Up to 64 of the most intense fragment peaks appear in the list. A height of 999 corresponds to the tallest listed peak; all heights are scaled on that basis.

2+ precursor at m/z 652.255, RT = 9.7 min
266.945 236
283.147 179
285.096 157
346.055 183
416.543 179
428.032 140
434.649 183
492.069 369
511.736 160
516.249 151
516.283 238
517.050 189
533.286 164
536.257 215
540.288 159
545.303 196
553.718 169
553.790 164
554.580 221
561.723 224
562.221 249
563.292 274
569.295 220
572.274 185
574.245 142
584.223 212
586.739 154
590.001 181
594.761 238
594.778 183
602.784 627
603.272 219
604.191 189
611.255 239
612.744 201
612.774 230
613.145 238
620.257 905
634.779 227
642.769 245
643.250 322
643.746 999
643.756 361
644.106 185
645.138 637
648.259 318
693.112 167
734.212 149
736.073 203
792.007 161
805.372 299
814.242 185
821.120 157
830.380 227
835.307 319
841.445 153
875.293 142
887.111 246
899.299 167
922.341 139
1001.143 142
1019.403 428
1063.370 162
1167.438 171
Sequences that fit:
- HM[Oxidation]IY[Phospho]EESGNK, probability 60%
Peak annotations: b2 (285.10), y5-H2O (516.25), prec-H3PO4++ (603.27), prec-CH4SO++ (620.26), prec-H2O++ (643.25), prec-NH3++ (643.75), prec-H2O++ isotope (643.76), b6-CH4SO (835.31), b6 (899.30), y8 (1019.40)

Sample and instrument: Species: Homo sapiens. Recorded for this sample: strain: HEK293T; material: cell lysate; extract: TiO2 phosphopeptide enrichment. Protein cleavage by trypsin.